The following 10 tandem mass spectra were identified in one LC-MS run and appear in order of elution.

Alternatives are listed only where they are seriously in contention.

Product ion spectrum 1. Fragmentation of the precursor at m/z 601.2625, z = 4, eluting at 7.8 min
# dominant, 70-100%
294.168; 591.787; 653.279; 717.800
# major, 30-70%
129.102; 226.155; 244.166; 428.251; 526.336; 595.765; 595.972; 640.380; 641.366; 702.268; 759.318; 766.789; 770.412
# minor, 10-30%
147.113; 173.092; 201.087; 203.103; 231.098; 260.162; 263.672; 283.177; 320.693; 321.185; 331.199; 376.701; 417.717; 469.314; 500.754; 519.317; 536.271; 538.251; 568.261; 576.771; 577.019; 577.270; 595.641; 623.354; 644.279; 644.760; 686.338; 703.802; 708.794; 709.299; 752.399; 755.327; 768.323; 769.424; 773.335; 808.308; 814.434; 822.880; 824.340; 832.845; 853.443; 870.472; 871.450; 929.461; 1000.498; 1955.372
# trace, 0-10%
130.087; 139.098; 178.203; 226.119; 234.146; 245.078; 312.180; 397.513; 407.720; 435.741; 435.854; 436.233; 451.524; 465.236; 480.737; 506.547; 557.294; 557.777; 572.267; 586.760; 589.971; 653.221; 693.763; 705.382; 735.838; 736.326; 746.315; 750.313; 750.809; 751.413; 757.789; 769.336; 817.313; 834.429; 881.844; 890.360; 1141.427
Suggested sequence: RHPKGEEGS(+79.97)DDDETENGPKPK
Estimated confidence: 0.95
Alternative assignments: n/a
Mods: phosphorylation on S9
Chemical formula: C94H149N30O42P
Measured neutral mass: 2401.021 Da
Assignments: 147.113 y_1; 244.166 y_2; 469.314 y_4; 526.336 y_5; 263.672 y_5^2; 640.380 y_6; 320.693 y_6^2; 769.424 y_7; 870.472 y_8; 435.741 y_8^2; 557.777 y_10^2; 294.168 b_2; 519.317 b_4; 260.162 b_4^2; 705.382 b_6; 834.429 b_7; 417.717 b_7^2; 702.268 b_12^2; 766.789 b_13^2; 817.313 b_14^2; 129.102 y_1-H2O; 130.087 y_1-NH3; 226.155 y_2-H2O; 623.354 y_6-NH3; 312.180 y_6-NH3^2; 751.413 y_7-H2O; 752.399 y_7-NH3; 376.701 y_7-NH3^2; 853.443 y_8-NH3; 480.737 b_9-H3PO4^2; 538.251 b_10-H3PO4^2; 595.765 b_11-H3PO4^2; 653.279 b_12-H3PO4^2; 717.800 b_13-H3PO4^2; 757.789 b_13-H2O^2; 768.323 b_14-H3PO4^2; 808.308 b_14-H2O^2; 832.845 b_15-H3PO4^2; 576.771 parent-H3PO4^4; 203.103 int(ET-CO); 231.098 int(ET); 245.078 int(DE); 283.177 int(PKG); 577.019 parent-H3PO4^4 iso1; 577.270 parent-H3PO4^4 iso2

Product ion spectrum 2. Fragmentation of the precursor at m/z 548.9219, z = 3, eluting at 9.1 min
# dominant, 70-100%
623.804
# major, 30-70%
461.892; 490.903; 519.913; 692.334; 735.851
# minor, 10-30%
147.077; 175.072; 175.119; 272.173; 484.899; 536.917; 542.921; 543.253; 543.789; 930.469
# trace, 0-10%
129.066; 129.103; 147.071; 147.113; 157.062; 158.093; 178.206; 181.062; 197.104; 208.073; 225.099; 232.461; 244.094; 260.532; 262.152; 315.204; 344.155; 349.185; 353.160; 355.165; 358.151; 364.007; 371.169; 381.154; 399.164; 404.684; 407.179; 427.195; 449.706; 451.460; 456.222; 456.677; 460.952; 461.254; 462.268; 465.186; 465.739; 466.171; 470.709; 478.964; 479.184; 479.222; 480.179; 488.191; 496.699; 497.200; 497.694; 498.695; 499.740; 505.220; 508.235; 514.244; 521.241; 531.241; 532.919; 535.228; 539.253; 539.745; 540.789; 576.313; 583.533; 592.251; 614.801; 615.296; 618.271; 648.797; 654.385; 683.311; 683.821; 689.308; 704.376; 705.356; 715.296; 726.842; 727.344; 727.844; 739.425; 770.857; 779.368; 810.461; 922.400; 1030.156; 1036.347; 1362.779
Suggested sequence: SSSHC(+57.02)RPQENISSR
Estimated confidence: 0.99
Alternative assignments: n/a
Mods: carbamidomethylation on C5
Chemical formula: C63H105N25O25S
Measured neutral mass: 1643.744 Da
Assignments: 175.119 y_1; 262.152 y_2; 349.185 y_3; 462.268 y_4; 576.313 y_5; 705.356 y_6; 930.469 y_8; 465.739 y_8^2; 543.789 y_9^2; 623.804 y_10^2; 692.334 y_11^2; 461.892 y_11^3; 735.851 y_12^2; 490.903 y_12^3; 779.368 y_13^2; 519.913 y_13^3; 175.072 b_2; 399.164 b_4; 715.296 b_6; 358.151 b_6^2; 470.709 b_8^2; 535.228 b_9^2; 592.251 b_10^2; 648.797 b_11^2; 158.093 y_1-NH3; 614.801 y_10-H2O^2; 615.296 y_10-NH3^2; 683.821 y_11-NH3^2; 726.842 y_12-H2O^2; 727.344 y_12-NH3^2; 770.857 y_13-NH3^2; 157.062 b_2-H2O; 244.094 b_3-H2O; 381.154 b_4-H2O; 922.400 b_8-H2O; 683.311 b_12-H2O^2; 147.077 a_2; 371.169 a_4; 542.921 parent-H2O^3; 543.253 parent-NH3^3; 197.104 int(SH-CO); 225.099 int(SH); 355.165 int(PQE); 727.844 y_12-NH3^2 iso1

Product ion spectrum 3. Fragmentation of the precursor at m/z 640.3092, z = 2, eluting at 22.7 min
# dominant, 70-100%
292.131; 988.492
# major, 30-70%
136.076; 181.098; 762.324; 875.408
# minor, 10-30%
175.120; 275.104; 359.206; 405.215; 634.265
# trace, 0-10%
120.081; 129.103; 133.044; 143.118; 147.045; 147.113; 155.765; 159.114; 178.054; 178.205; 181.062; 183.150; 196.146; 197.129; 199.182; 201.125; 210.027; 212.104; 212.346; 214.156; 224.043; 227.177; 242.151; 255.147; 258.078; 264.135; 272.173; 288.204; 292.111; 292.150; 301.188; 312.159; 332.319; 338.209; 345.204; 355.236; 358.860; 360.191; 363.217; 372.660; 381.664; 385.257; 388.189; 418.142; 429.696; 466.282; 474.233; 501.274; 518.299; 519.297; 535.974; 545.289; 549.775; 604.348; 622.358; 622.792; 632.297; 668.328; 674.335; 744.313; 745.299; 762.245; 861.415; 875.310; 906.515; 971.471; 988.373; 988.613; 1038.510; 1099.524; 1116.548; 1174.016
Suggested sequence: YQLLQC(+57.02)DSPR
Estimated confidence: 0.99
Alternative assignments: n/a
Mods: carbamidomethylation on C6
Chemical formula: C54H86N16O18S
Measured neutral mass: 1278.604 Da
Assignments: 175.120 y_1; 272.173 y_2; 359.206 y_3; 474.233 y_4; 634.265 y_5; 762.324 y_6; 381.664 y_6^2; 875.408 y_7; 988.492 y_8; 1116.548 y_9; 292.131 b_2; 405.215 b_3; 518.299 b_4; 255.147 y_2-NH3; 744.313 y_6-H2O; 745.299 y_6-NH3; 372.660 y_6-H2O^2; 429.696 y_7-NH3^2; 971.471 y_8-NH3; 1099.524 y_9-NH3; 549.775 y_9-H2O^2; 275.104 b_2-NH3; 388.189 b_3-NH3; 501.274 b_4-NH3; 264.135 a_2; 199.182 int(LL-CO); 214.156 int(QL-CO); 227.177 int(LL); 242.151 int(QL); 355.236 int(QLL); 133.044 immonium C(cam); 136.076 immonium Y

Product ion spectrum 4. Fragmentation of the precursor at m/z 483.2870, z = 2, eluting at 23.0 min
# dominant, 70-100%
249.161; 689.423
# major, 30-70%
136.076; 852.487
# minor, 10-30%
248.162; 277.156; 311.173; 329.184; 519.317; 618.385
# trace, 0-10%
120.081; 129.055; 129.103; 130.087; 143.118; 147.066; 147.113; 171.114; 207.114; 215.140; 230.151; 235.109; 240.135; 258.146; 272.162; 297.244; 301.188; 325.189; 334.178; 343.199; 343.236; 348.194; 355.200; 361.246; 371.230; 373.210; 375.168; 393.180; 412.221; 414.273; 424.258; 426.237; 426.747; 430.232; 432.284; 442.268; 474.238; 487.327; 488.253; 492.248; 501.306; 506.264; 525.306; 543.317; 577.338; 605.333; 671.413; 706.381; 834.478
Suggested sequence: IYAVSAITK
Estimated confidence: 0.99
Alternative assignments: n/a
Mods: none
Chemical formula: C45H76N10O13
Measured neutral mass: 964.559 Da
Assignments: 147.113 y_1; 248.162 y_2; 361.246 y_3; 432.284 y_4; 519.317 y_5; 618.385 y_6; 689.423 y_7; 852.487 y_8; 426.747 y_8^2; 277.156 b_2; 348.194 b_3; 605.333 b_6; 129.103 y_1-H2O; 130.087 y_1-NH3; 230.151 y_2-H2O; 343.236 y_3-H2O; 414.273 y_4-H2O; 501.306 y_5-H2O; 671.413 y_7-H2O; 834.478 y_8-H2O; 249.161 a_2; 577.338 a_6; 143.118 int(AV-CO); 171.114 int(AV); 207.114 int(YA-CO); 215.140 int(IT); 235.109 int(YA); 240.135 int(AVS-H2O); 258.146 int(AVS); 272.162 int(SAI); 329.184 int(AVSA); 334.178 int(YAV); 371.230 int(VSAI); 373.210 int(SAIT); 136.076 immonium Y

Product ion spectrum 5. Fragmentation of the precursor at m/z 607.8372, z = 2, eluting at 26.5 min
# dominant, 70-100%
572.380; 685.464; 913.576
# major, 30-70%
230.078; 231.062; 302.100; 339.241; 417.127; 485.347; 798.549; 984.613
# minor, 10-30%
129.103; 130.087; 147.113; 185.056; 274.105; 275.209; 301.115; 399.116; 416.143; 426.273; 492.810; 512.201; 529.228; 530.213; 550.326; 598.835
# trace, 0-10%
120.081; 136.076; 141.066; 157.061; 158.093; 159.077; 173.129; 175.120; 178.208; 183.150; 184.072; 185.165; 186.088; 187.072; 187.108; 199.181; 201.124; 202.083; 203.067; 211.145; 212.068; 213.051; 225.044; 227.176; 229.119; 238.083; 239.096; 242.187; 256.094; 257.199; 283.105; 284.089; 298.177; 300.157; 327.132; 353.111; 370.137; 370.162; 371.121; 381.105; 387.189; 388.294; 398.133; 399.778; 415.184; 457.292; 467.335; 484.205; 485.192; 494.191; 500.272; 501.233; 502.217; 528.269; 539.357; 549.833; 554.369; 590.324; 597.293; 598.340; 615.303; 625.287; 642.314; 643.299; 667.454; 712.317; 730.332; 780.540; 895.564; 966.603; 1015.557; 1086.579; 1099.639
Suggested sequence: DN(+0.98)ADLLSPLKK
Estimated confidence: 0.98
Alternative assignments: n/a
Mods: deamidation on N2
Chemical formula: C53H91N13O19
Measured neutral mass: 1213.660 Da
Assignments: 147.113 y_1; 275.209 y_2; 388.294 y_3; 485.347 y_4; 572.380 y_5; 685.464 y_6; 798.549 y_7; 399.778 y_7^2; 913.576 y_8; 457.292 y_8^2; 984.613 y_9; 492.810 y_9^2; 1099.639 y_10; 550.326 y_10^2; 231.062 b_2; 302.100 b_3; 417.127 b_4; 530.213 b_5; 643.299 b_6; 730.332 b_7; 129.103 y_1-H2O; 130.087 y_1-NH3; 257.199 y_2-H2O; 467.335 y_4-H2O; 554.369 y_5-H2O; 667.454 y_6-H2O; 780.540 y_7-H2O; 895.564 y_8-H2O; 966.603 y_9-H2O; 213.051 b_2-H2O; 284.089 b_3-H2O; 399.116 b_4-H2O; 512.201 b_5-H2O; 625.287 b_6-H2O; 712.317 b_7-H2O; 203.067 a_2; 274.105 a_3; 502.217 a_5; 615.303 a_6; 598.835 parent-H2O^2; 159.077 int(N(+0.98)A-CO); 173.129 int(LS-CO); 183.150 int(PL-CO); 187.072 int(N(+0.98)A); 199.181 int(LL-CO); 201.124 int(LS); 211.145 int(PL); 227.176 int(LL); 229.119 int(DL); 242.187 int(LK); 298.177 int(LSP); 300.157 int(ADL); 339.241 int(PLK); 415.184 int(N(+0.98)ADL); 426.273 int(SPLK)

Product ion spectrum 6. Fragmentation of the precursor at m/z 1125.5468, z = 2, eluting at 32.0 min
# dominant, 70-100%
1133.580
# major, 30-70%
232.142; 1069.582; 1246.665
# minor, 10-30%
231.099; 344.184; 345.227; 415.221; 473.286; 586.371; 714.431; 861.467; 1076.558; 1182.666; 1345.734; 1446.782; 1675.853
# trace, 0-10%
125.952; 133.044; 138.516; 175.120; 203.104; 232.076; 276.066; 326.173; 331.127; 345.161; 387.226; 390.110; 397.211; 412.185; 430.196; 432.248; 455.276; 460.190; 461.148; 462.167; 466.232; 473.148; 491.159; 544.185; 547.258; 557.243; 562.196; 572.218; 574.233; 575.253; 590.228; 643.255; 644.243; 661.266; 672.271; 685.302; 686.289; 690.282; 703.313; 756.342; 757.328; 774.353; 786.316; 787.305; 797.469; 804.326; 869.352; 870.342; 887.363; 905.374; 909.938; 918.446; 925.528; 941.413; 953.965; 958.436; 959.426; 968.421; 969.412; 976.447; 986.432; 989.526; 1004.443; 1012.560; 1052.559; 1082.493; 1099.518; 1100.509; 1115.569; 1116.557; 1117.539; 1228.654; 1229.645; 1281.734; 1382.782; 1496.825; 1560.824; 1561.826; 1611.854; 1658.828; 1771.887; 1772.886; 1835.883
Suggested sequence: TELAC(+57.02)N(+0.98)NTVIGSQM(+15.99)QLQLGR
Estimated confidence: 0.95
Alternative assignments: TELAC(+57.02)NN(+0.98)TVIGSQM(+15.99)QLQLGR (confidence 0.05)
Positional isomers that this scan does not fully resolve.
Mods: carbamidomethylation on C5, deamidation on N6 and oxidation on M14
Chemical formula: C91H156N28O34S2
Measured neutral mass: 2249.079 Da
Assignments (best match): 175.120 y_1; 232.142 y_2; 345.227 y_3; 473.286 y_4; 586.371 y_5; 714.431 y_6; 861.467 y_7; 989.526 y_8; 1076.558 y_9; 1133.580 y_10; 1246.665 y_11; 1345.734 y_12; 1446.782 y_13; 1560.824 y_14; 1675.853 y_15; 1835.883 y_16; 918.446 y_16^2; 953.965 y_17^2; 231.099 b_2; 344.184 b_3; 415.221 b_4; 575.253 b_5; 690.282 b_6; 804.326 b_7; 905.374 b_8; 1004.443 b_9; 455.276 y_4-H2O; 797.469 y_7-CH4SO; 925.528 y_8-CH4SO; 1012.560 y_9-CH4SO; 1069.582 y_10-CH4SO; 1115.569 y_10-H2O; 1182.666 y_11-CH4SO; 1228.654 y_11-H2O; 1229.645 y_11-NH3; 1281.734 y_12-CH4SO; 1382.782 y_13-CH4SO; 1496.825 y_14-CH4SO; 1611.854 y_15-CH4SO; 1658.828 y_15-NH3; 1771.887 y_16-CH4SO; 909.938 y_16-NH3^2; 326.173 b_3-H2O; 397.211 b_4-H2O; 557.243 b_5-H2O; 672.271 b_6-H2O; 786.316 b_7-H2O; 787.305 b_7-NH3; 887.363 b_8-H2O; 986.432 b_9-H2O; 1099.518 b_10-H2O; 1100.509 b_10-NH3; 203.104 a_2; 387.226 a_4; 547.258 a_5; 976.447 a_9; 1116.557 parent-H2O^2; 232.076 int(AC(+57.02)); 276.066 int(C(+57.02)N(+0.98)); 331.127 int(N(+0.98)NT); 345.161 int(LAC(+57.02)); 390.110 int(C(+57.02)N(+0.98)N); 430.196 int(N(+0.98)NTV); 460.190 int(LAC(+57.02)N(+0.98)); 461.148 int(AC(+57.02)N(+0.98)N); 491.159 int(C(+57.02)N(+0.98)NT); 133.044 immonium C(cam); 1561.826 y_14 iso1; 1772.886 y_16-CH4SO iso1

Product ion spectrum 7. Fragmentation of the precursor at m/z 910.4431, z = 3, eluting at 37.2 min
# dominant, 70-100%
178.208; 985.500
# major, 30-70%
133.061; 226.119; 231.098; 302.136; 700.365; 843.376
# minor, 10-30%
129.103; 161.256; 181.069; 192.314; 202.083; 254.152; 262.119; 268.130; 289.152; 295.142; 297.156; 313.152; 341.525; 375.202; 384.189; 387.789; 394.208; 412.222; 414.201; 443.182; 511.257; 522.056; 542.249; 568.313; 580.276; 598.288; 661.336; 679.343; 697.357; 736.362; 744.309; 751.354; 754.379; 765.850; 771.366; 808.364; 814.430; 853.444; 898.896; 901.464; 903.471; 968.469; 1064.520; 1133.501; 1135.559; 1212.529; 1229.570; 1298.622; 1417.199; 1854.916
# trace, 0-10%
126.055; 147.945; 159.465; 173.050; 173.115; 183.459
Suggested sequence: TEAPESEVSNSVSNVTIPSTPQSVGVN
Estimated confidence: 0.90
Alternative assignments: n/a
Mods: none
Chemical formula: C113H185N31O47
Measured neutral mass: 2728.307 Da
Assignments: 133.061 y_1; 289.152 y_3; 700.365 y_7; 985.500 y_10; 231.098 b_2; 302.136 b_3; 744.309 b_7; 843.376 b_8; 968.469 y_10-NH3; 295.142 int(PQS-H2O); 313.152 int(PQS); 412.222 int(PQSV); 414.201 int(STPQ); 443.182 int(PESE); 511.257 int(PSTPQ); 542.249 int(PESEV); 568.313 int(PQSVGV); 598.288 int(PSTPQS)

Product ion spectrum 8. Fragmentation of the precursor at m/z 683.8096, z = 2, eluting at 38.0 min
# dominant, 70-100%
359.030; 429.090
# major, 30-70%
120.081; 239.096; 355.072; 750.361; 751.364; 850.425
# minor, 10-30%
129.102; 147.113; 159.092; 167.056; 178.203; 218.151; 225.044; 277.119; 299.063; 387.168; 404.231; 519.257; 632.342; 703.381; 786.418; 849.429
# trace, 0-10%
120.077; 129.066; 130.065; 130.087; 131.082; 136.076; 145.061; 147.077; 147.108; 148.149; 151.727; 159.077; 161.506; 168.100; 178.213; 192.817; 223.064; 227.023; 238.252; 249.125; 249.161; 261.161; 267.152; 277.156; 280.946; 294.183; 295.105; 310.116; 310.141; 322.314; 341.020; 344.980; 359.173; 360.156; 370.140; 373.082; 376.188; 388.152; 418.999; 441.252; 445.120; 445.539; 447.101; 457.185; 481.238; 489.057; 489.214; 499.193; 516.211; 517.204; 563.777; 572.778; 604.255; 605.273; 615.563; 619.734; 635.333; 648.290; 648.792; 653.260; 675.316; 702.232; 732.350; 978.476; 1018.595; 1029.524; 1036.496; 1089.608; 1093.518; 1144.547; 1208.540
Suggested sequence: ASN(+0.98)GWM(+15.99)ALDWAK
Estimated confidence: 0.99
Alternative assignments: n/a
Mods: deamidation on N3 and oxidation on M6
Chemical formula: C61H87N15O19S
Measured neutral mass: 1365.605 Da
Assignments: 147.113 y_1; 218.151 y_2; 404.231 y_3; 519.257 y_4; 632.342 y_5; 703.381 y_6; 1036.496 y_8; 1093.518 y_9; 1208.540 y_10; 648.290 y_11^2; 159.077 b_2; 517.204 b_5; 129.102 y_1-H2O; 130.087 y_1-NH3; 786.418 y_7-CH4SO; 1029.524 y_9-CH4SO; 1144.547 y_10-CH4SO; 499.193 b_5-H2O; 131.082 a_2; 489.214 a_5; 159.092 immonium W; 648.792 y_11^2 iso1

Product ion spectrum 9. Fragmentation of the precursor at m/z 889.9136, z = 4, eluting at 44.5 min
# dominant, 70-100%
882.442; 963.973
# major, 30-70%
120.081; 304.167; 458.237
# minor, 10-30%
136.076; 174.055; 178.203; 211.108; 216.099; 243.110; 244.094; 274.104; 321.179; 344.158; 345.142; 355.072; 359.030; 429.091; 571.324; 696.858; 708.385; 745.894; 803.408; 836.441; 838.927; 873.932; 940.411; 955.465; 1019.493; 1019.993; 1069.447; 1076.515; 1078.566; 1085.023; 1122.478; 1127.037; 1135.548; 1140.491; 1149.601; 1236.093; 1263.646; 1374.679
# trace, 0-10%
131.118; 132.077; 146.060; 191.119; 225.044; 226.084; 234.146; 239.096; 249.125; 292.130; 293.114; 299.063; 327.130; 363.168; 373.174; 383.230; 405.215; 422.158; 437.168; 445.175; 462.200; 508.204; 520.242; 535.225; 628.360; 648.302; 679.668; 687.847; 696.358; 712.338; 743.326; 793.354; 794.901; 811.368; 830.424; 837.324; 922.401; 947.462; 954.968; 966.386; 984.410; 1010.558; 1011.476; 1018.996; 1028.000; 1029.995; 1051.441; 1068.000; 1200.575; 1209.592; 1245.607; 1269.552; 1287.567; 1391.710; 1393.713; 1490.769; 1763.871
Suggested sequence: LW(+3.99)TDQYEEAFTNQYSADVQNALEQHLHSSK
Estimated confidence: 0.90
Alternative assignments: n/a
Mods: oxidation to kynurenine on W2
Chemical formula: C155H226N42O55
Measured neutral mass: 3555.625 Da
Assignments: 234.146 y_2; 321.179 y_3; 458.237 y_4; 571.324 y_5; 708.385 y_6; 836.441 y_7; 1078.566 y_9; 1149.601 y_10; 1263.646 y_11; 1391.710 y_12; 696.358 y_12^2; 1490.769 y_13; 745.894 y_13^2; 803.408 y_14^2; 838.927 y_15^2; 1763.871 y_16; 882.442 y_16^2; 963.973 y_17^2; 1028.000 y_18^2; 1085.023 y_19^2; 1135.548 y_20^2; 304.167 b_2; 405.215 b_3; 520.242 b_4; 648.302 b_5; 811.368 b_6; 940.411 b_7; 1069.447 b_8; 1140.491 b_9; 1287.567 b_10; 1374.679 y_12-NH3; 687.847 y_12-NH3^2; 794.901 y_14-NH3^2; 873.932 y_16-NH3^2; 954.968 y_17-H2O^2; 955.465 y_17-NH3^2; 1018.996 y_18-H2O^2; 1019.493 y_18-NH3^2; 1076.515 y_19-NH3^2; 1127.037 y_20-NH3^2; 1200.575 y_21-NH3^2; 1236.093 y_22-NH3^2; 793.354 b_6-H2O; 922.401 b_7-H2O; 1051.441 b_8-H2O; 1122.478 b_9-H2O; 1269.552 b_10-H2O; 216.099 int(TN); 243.110 int(NQ); 244.094 int(DQ); 249.125 int(FT); 274.104 int(SAD); 292.130 int(W(+3.99)T); 293.114 int(YE); 327.130 int(TDQ-H2O); 344.158 int(TNQ); 345.142 int(TDQ); 363.168 int(FTN); 373.174 int(SADV); 422.158 int(YEE); 437.168 int(YSAD); 508.204 int(TDQY); 120.081 immonium F; 136.076 immonium Y; 696.858 y_12^2 iso1; 1019.993 y_18-NH3^2 iso1

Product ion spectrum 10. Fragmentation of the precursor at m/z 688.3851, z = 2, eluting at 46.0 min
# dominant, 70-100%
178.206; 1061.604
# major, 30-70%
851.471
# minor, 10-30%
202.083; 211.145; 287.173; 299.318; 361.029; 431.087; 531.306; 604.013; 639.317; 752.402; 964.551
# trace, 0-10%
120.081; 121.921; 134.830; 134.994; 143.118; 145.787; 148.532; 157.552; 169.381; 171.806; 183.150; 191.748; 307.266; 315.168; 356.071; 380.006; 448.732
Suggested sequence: SGGLPLVLSM(+31.99)LTR
Estimated confidence: 0.85
Alternative assignments: n/a
Mods: dioxidation on M10
Chemical formula: C59H106N16O19S
Measured neutral mass: 1374.756 Da
Assignments: 639.317 y_5; 752.402 y_6; 851.471 y_7; 964.551 y_8; 1061.604 y_9; 531.306 y_9^2; 202.083 b_3; 315.168 b_4; 287.173 a_4; 183.150 int(LP-CO); 211.145 int(LP)

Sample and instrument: The sample was taken from Homo sapiens. Anti-FLAG immunoprecipitation of SETD5, SDS-PAGE band excision, in-gel tryptic digestion; nanoLC C18 on an Orbitrap Fusion Lumos with HCD and oxonium-ion-triggered EThcD, data-dependent acquisition. Sample details: material: cells; genotype: overexpression of Flag-tagged SETD5 and OGT; treatment: Thiamet-G (OGA inhibitor); extract: anti-FLAG immunoprecipitation, SETD5 gel band in-gel tryptic digest. Cleaved with trypsin. How were the spectra acquired? On Orbitrap Fusion Lumos, using HCD.